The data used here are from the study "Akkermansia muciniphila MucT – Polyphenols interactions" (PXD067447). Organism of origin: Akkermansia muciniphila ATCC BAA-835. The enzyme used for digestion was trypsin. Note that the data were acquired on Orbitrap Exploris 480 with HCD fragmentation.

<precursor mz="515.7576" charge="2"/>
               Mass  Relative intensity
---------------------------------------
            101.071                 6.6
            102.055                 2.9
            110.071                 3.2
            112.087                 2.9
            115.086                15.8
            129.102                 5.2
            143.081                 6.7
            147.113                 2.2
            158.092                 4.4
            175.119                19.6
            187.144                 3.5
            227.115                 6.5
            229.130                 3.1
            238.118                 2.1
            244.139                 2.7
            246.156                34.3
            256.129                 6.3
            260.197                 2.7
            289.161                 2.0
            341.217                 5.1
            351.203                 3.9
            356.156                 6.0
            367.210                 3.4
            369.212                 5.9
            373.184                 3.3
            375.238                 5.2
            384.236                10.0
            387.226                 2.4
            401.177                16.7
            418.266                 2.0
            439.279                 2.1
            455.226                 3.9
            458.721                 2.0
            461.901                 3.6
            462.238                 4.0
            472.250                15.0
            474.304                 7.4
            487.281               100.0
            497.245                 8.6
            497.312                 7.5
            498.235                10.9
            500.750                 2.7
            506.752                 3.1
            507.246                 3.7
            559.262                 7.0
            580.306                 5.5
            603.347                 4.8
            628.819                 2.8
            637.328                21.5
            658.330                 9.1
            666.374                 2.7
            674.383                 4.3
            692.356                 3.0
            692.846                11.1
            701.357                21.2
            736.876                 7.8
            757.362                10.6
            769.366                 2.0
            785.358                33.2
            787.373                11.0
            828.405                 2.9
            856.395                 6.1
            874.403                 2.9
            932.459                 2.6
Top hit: SREWPEAR
P(correct): 99%
Modified residues: none; Calculated mass: 1029.4992 Da; Precursor mass error: +1.4 ppm; Explained intensity: 36%; Protein match: Alpha/beta hydrolase (Amuc_0194, B2UM89); Protein's organism: Akkermansia muciniphila; Neutral mass: 1029.501 Da; Order taken from the database: S1-R2, P5-E6
Fragment assignments: 102.055 immonium E, 112.087 immonium R-NH3, 158.092 y1-NH3, 175.119 y1, 227.115 b2-NH3, 229.130 y2-NH3, 244.139 b2, 246.156 y2, 356.156 b3-NH3, 373.184 b3, 455.226 y4-NH3, 472.250 y4, 506.752 prec-H2O(2+), 507.246 prec-NH3(2+), 559.262 b4, 658.330 y5, 757.362 a6, 769.366 y6-H2O, 785.358 b6, 787.373 y6, 828.405 a7, 856.395 b7